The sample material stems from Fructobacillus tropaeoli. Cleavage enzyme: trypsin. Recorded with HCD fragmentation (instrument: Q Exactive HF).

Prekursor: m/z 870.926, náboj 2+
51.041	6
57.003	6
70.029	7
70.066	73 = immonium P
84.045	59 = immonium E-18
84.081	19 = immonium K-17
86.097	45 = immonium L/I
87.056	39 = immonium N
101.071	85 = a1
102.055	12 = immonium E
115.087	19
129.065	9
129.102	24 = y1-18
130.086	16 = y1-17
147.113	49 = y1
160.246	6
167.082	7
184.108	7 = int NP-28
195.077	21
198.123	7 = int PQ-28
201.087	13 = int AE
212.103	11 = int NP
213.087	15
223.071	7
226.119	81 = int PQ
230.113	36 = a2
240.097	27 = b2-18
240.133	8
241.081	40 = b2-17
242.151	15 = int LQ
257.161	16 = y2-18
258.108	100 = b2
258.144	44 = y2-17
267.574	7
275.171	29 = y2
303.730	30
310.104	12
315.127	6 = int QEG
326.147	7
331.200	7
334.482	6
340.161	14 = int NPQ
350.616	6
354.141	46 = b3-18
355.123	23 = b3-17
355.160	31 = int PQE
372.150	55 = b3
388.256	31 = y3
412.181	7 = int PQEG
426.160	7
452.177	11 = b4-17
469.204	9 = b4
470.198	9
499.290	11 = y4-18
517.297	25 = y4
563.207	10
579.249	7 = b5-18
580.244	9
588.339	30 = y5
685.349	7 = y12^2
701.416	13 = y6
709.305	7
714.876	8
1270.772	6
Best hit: QENPQEGQELAELQK
Est. probability: 99%
Could also be: none
Share of listed intensity explained: 83% | Bond coverage: 9 of 14 | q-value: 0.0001 | Precursor neutral mass: 1739.837 Da | Residues the ladder does not order: Q1-E2, Q5-E9